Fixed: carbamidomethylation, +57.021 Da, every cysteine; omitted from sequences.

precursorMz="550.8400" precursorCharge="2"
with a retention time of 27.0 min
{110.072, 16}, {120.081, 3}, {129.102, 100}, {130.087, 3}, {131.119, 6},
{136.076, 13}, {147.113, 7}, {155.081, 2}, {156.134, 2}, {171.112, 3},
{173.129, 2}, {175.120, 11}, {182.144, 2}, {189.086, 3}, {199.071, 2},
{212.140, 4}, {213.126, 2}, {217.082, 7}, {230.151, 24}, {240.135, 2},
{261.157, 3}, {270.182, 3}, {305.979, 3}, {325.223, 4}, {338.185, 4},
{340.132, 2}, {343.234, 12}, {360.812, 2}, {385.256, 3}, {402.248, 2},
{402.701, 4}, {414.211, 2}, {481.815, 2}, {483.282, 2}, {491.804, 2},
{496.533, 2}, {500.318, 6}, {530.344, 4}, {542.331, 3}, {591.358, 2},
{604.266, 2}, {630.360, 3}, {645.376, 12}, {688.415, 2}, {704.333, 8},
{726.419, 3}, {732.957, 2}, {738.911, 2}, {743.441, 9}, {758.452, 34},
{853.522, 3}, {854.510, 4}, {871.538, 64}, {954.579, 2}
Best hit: TKLIDRLNK (very likely)
Formula: C48H89N15O14; Calculated monoisotopic mass: 1099.6713 Da; Error: -5.4 ppm; Explained intensity: 68%; Source protein: Saccharopine dehydrogenase-like oxidoreductase (SCCPDH, Q8NBX0); Taxon: Homo sapiens
Annotation: 129.10 -> y(1)-H2O | 130.09 -> y(1)-NH3 | 147.11 -> y(1) | 212.14 -> b(2)-H2O | 213.13 -> b(2)-NH3 | 230.15 -> b(2) | 261.16 -> y(2) | 325.22 -> b(3)-H2O | 343.23 -> b(3) | 491.80 -> y(8)-NH3^2+ | 500.32 -> y(8)^2+ | 530.34 -> y(4) | 542.33 -> precursor-NH3^2+ | 645.38 -> y(5) | 758.45 -> y(6) | 853.52 -> y(7)-H2O | 854.51 -> y(7)-NH3 | 871.54 -> y(7) | 954.58 -> b(8)

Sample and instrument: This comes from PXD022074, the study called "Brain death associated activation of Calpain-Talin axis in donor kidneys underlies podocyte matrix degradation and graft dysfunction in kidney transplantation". The material is from Homo sapiens. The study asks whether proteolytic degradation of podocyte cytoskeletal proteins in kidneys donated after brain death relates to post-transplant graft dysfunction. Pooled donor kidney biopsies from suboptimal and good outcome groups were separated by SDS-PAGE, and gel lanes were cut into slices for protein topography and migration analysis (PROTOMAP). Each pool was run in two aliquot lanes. Proteolytic enzyme: trypsin. Acquired on Q Exactive HF.